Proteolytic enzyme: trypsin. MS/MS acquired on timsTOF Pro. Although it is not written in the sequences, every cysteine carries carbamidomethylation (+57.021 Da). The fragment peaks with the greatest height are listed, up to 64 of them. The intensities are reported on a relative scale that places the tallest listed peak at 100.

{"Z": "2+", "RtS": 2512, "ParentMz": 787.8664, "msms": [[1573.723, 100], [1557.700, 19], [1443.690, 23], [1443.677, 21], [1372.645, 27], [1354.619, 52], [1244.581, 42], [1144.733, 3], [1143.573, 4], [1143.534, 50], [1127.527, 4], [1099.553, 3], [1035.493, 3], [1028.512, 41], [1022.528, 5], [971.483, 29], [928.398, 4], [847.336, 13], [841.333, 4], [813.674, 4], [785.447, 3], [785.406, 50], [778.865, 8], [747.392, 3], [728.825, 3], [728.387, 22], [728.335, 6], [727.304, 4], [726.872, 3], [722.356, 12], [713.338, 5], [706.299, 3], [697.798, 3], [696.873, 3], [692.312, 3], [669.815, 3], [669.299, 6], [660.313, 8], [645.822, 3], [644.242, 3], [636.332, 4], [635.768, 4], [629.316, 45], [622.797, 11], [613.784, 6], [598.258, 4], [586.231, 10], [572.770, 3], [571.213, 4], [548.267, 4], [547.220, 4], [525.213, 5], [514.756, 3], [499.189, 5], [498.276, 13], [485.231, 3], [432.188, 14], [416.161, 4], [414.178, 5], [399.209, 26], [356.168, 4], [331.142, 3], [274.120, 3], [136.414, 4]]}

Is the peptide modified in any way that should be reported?
Nope.

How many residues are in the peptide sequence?
A total of 14 residues.

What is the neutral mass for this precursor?
1573.718 Da. Working: subtract the proton mass 1.00728 from the m/z, then multiply by 2.

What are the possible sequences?
* MAQESGWGVMVSHR	99%

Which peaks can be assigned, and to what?
331.142 b3 | 399.209 y3 | 498.276 y4 | 514.756 y9(2+) | 547.220 b5 | 586.231 b6-H2O | 613.784 y11-H2O(2+) | 622.797 y11(2+) | 629.316 y5 | 713.338 y13-H2O(2+) | 728.387 y6 | 778.865 precursor-H2O(2+) | 785.406 y7 | 847.336 b8 | 928.398 b9-H2O | 971.483 y8 | 1028.512 y9 | 1244.581 y11 | 1354.619 y12-H2O | 1372.645 y12 | 1443.677 y13

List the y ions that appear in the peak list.
y3, y4, y5, y6, y7, y8, y9, y11, y12 and y13.